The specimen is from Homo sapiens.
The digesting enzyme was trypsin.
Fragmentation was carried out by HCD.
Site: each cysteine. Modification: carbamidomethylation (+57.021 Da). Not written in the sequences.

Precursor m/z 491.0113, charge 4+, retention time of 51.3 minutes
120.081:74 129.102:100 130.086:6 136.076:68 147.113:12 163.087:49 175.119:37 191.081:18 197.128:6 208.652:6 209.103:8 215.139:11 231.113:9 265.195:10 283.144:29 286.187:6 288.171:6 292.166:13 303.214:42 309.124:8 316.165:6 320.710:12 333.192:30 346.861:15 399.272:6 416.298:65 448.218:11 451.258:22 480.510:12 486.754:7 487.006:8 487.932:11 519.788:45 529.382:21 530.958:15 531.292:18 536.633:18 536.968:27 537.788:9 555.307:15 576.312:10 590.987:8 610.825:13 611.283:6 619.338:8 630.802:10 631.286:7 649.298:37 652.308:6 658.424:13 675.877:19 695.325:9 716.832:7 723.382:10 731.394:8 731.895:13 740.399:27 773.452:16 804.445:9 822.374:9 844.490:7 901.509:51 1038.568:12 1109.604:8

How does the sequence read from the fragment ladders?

In neutral form, the 4+ precursor at m/z 491.0113 has a mass of 1960.016 Da.

y series, reading in from the C-terminus, initial value water plus a proton (19.018):
y1 175.119: +156.101 = R
y2 303.214: +128.095 = K
y3 416.298: +113.084 = L/I
y4 529.382: +113.084 = L/I
y5 658.424: +129.042 = E
y6 773.452: +115.028 = D
y7 844.490: +71.038 = A
y8 901.509: +57.019 = G
y9 1038.568: +137.059 = H
y10 1109.604: +71.036 = A
From the last y ion to the whole peptide (MH+): 851.42 = a gap, left open

Here is the b series, read from the N-terminus and starting from a proton (1.007):
b1 191.081: +190.074 = F with the terminal +43.01
b? 611.283: +420.202 = a gap, left open

Across the two ladders, b 611.283 to the complement of y 1109.604: 241.14 = possibly L/I + Q (order not shown)

That gives [Carbamyl]-F[gap 420.202][gap 241.14]AHGADELLKR; these steps do not settle the rest. L = Leu or Ile.

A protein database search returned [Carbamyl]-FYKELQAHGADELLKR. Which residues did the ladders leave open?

- YKE: calculated 420.201, observed 420.202
- LQ: calculated 241.143, observed 241.14
The whole peptide comes to 1960.017 Da, against 1960.016 measured.

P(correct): 0.99
Assigned peaks:
175.119	y1
303.214	y2
416.298	y3
208.652	y3^2
529.382	y4
265.195	y4^2
658.424	y5
773.452	y6
844.490	y7
901.509	y8
451.258	y8^2
1038.568	y9
519.788	y9^2
346.861	y9^3
1109.604	y10
555.307	y10^2
619.338	y11^2
675.877	y12^2
740.399	y13^2
804.445	y14^2
536.633	y14^3
590.987	y15^3
191.081	b1
611.283	b4
652.308	b11^2
716.832	b12^2
286.187	y2-17
399.272	y3-17
320.710	y5-18^2
610.825	y11-17^2
731.394	y13-18^2
163.087	a1
486.754	p-17^4
209.103	int. AH
292.166	int. YK
120.081	F immonium
136.076	Y immonium
487.006	p-17^4 iso1
536.968	y14^3 iso1
731.895	y13-18^2 iso1